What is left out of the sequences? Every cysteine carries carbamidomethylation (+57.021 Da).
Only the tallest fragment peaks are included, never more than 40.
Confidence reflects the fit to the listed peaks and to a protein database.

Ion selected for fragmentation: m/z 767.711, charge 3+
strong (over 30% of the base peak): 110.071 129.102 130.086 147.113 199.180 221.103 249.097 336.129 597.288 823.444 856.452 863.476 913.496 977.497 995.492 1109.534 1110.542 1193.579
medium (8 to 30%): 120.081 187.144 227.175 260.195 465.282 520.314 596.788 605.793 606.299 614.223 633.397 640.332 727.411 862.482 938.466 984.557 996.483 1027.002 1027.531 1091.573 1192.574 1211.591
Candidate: [Gln->pyro-Glu]-QHSYDTFVDLQKEEAALAPR
Confidence: good
Modifications: cyclisation to pyroglutamate on the N-terminus; Theoretical neutral mass: 2300.1073 Da; Explained intensity: 25%; Backbone bonds with an ion: 6 of 19; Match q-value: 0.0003; Neutral mass: 2300.111 Da
Peak assignments:
* 110.071 = imm(H)
* 120.081 = imm(F)
* 221.103 = a(2)
* 249.097 = b(2)
* 336.129 = b(3)
* 614.223 = b(5)
* 727.411 = y(7)
* 856.452 = y(8)
* 984.557 = y(9)
* 1027.002 = y(18)^2+

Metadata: Species listed for the study: Mus musculus and Rattus norvegicus. The digest was prepared with trypsin. Ion dissociation was performed by HCD.